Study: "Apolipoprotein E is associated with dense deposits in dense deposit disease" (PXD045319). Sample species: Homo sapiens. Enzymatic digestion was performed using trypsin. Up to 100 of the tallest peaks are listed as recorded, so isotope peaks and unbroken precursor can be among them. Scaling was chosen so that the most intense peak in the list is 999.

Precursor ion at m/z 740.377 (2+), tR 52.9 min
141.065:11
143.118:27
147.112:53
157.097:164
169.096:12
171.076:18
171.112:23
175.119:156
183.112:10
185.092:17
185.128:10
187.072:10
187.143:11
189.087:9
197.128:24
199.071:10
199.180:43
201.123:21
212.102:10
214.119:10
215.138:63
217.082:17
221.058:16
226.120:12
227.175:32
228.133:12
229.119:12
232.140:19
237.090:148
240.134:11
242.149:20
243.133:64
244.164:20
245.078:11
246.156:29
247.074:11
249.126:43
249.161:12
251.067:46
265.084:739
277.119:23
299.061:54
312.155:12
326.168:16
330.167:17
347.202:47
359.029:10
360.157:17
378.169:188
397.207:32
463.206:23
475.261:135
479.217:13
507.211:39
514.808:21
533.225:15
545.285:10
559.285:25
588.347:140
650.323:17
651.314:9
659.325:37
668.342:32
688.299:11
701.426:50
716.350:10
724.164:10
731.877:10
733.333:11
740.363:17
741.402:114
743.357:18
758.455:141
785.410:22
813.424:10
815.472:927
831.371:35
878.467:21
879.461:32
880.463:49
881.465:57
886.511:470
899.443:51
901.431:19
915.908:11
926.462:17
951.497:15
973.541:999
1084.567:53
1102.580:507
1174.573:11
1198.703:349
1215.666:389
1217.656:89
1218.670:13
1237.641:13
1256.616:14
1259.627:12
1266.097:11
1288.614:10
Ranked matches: {"TM[+31.9898]LESAGGLIQTAR": 0.85}
Modified residues: dioxidation on M2 | Chemical formula: C60H106N18O23S | Calculated monoisotopic mass: 1478.7399 Da | Protein: Talin-1 (TLN1, Q9Y490) | Location: 1605-1618 | Organism: Homo sapiens | Observed mass: 1478.739 Da | Residues the ladder does not order: T1-M2
Ion assignments: 143.118 [int. GL-28], 171.112 [int. GL], 175.119 [y1], 189.087 [int. ES-28], 199.071 [int. ES-18], 199.180 [int. LI-28], 215.138 [int. LE-28], 217.082 [int. ES], 227.175 [int. LI], 228.133 [int. GGL], 237.090 [a2], 242.149 [int. IQ], 243.133 [int. LE], 246.156 [y2], 247.074 [b2-18], 249.126 [int. M[+31.9898]L-28], 265.084 [b2], 277.119 [int. M[+31.9898]L], 312.155 [int. LES-18], 330.167 [int. LES], 347.202 [y3], 360.157 [b3-18], 378.169 [b3], 475.261 [y4], 479.217 [a4], 507.211 [b4], 588.347 [y5], 701.426 [y6], 758.455 [y7], 815.472 [y8], 886.511 [y9], 973.541 [y10], 1084.567 [y11-18], 1102.580 [y11], 1215.666 [y12], 1288.614 [b13-17]